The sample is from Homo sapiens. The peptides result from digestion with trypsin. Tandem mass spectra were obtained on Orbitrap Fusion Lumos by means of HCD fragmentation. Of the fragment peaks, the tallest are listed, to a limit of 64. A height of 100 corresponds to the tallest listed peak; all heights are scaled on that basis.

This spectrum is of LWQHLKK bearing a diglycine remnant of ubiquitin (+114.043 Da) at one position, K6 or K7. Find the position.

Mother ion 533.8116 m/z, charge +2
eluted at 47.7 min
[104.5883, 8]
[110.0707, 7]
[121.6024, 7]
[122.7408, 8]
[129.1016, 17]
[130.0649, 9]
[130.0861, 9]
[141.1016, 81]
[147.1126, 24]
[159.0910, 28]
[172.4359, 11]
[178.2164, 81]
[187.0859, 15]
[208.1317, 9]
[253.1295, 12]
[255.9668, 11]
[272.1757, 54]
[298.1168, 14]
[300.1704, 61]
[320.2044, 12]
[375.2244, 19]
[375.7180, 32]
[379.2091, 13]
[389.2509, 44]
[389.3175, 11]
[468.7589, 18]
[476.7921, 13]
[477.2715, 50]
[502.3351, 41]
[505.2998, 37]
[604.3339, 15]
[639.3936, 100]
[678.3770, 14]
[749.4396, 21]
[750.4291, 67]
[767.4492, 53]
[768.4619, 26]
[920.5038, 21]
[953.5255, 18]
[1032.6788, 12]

The modification is placed on K6, which gives LWQHLK[+114.0429]K. The ion evidence from y1 at 147.1126 and b6 at 920.5038 matches a modified K6 and not a modification on K7.

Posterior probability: 0.99
Ions assigned:
m/z 147.11: y1
m/z 389.25: y2
m/z 502.34: y3
m/z 639.39: y4
m/z 320.20: y4^2
m/z 767.45: y5
m/z 953.53: y6
m/z 477.27: y6^2
m/z 300.17: b2
m/z 678.38: b5
m/z 920.50: b6
m/z 129.10: y1-H2O
m/z 130.09: y1-NH3
m/z 750.43: y5-NH3
m/z 375.72: y5-NH3^2
m/z 468.76: y6-NH3^2
m/z 272.18: a2
m/z 379.21: internal QHL
m/z 110.07: H immonium
m/z 159.09: W immonium